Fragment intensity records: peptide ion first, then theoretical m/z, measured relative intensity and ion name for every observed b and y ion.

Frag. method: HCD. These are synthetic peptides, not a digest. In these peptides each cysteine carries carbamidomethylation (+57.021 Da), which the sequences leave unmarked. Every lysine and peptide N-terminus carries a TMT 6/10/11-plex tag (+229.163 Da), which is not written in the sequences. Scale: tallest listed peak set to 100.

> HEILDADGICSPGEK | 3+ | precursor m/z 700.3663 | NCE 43
248.64 12 b2++
305.18 20 b3++
330.20 22 y4++
361.72 7 b4++
367.23 42 b1
376.28 47 y1
419.24 49 b5++
454.76 5 b6++
496.27 100 b2
505.32 17 y2
512.27 8 b7++
540.78 4 b8++
562.34 61 y3
609.36 69 b3
659.39 84 y4
722.44 20 b4
746.42 21 y5
837.47 35 b5
906.46 8 y6
908.50 6 b6
1023.53 16 b7
1080.55 21 b8
1193.64 1 b9

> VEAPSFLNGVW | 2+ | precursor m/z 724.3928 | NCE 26
205.10 24 y1
304.17 9 y2
458.28 6 b2
529.32 27 b3
713.40 21 b5
860.47 100 b6
973.56 52 b7
1087.60 18 b8
1144.62 52 b9
1243.69 18 b10

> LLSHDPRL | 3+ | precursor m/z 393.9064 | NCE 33
132.10 2 y1
288.20 1 y2
319.17 6 y5++
340.72 7 b4++
343.25 29 b1
362.69 1 y6++
385.26 100 y3
398.23 25 b5++
456.34 29 b2
500.28 2 y4
543.37 43 b3
637.34 2 y5
724.37 1 y6
795.46 1 b5